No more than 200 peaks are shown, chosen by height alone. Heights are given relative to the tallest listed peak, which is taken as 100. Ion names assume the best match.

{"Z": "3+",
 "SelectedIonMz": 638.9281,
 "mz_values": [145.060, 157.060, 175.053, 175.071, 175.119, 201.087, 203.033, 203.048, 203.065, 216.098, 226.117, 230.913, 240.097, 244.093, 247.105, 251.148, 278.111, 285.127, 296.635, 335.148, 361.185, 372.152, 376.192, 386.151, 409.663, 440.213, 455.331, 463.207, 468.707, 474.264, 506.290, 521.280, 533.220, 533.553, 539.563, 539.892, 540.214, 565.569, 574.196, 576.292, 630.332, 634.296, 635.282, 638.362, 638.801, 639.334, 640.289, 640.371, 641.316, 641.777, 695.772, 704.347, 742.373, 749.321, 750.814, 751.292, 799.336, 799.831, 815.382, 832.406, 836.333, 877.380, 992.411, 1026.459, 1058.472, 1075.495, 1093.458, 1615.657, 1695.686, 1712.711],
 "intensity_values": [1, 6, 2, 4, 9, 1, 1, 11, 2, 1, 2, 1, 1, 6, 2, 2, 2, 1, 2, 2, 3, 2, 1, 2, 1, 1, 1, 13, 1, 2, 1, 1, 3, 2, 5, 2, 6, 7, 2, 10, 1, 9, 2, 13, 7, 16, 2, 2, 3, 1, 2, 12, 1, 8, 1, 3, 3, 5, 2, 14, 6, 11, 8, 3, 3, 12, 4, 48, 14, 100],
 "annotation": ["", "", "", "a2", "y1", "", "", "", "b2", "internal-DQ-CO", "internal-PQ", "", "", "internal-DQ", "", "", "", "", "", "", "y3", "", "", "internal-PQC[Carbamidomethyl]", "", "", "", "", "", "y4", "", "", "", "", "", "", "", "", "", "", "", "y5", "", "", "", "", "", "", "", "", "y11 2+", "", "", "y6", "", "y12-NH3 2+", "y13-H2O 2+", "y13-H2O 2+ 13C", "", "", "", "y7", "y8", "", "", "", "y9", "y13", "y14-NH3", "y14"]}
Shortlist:
- SDPPQC[Carbamidomethyl]HTDQDC[Carbamidomethyl]LGER, probability 99%
Modified residues: carbamidomethylation on C6 and carbamidomethylation on C12 | Chemical formula: C74H115N25O31S2 | Precursor mass error: -0.4 ppm | Share of listed intensity explained: 55% | Source protein: WAP four-disulfide core domain protein 12 (WFDC12, Q8WWY7) | Protein's organism: Homo sapiens | Neutral mass: 1913.762 Da

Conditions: Species sampled: Homo sapiens. Observational proteomic study comparing podocyte proteins in laser-microdissected glomeruli from kidney biopsies of adults with minimal change disease and primary focal segmental glomerulosclerosis against membranous nephropathy (proteinuric control) and time-zero kidney transplant biopsies (nonproteinuric control). Each case was processed and analysed separately by label-free LC-MS/MS. Sample details: material: kidney glomeruli (laser-microdissected, FFPE biopsy); clinical group: primary focal segmental glomerulosclerosis. Digestion: trypsin. Measurements were performed with Q Exactive as the instrument.